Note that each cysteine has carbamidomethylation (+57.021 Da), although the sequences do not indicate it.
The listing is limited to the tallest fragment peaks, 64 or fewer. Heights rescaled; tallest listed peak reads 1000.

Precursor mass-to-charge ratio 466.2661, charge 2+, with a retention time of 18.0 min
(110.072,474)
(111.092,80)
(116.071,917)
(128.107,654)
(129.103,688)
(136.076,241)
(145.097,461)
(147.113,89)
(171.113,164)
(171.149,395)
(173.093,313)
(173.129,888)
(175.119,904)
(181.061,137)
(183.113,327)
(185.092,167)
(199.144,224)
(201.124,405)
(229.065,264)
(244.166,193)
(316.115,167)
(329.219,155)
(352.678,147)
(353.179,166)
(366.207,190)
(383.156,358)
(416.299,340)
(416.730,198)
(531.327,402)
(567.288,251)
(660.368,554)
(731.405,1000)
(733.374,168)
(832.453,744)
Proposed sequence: VTAEDLKR
Conf.: firm
Formula: C39H70N12O14; Error: +4.5 ppm; Explained intensity: 55%; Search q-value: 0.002; Protein match: Interleukin-1 receptor accessory protein (IL1RAP, F7AWQ9); Organism: Equus caballus
Assigned peaks:
145.097 internal TA-CO
173.093 internal TA
173.129 a2
175.119 y1
183.113 b2-H2O
201.124 b2
244.166 a3
316.115 internal AED
366.207 y6²⁺
416.299 y3
416.730 y7²⁺
531.327 y4
660.368 y5
731.405 y6
832.453 y7

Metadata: The sample was obtained from Equus caballus. The proteins were cleaved with trypsin. For these measurements the instrument was Q Exactive.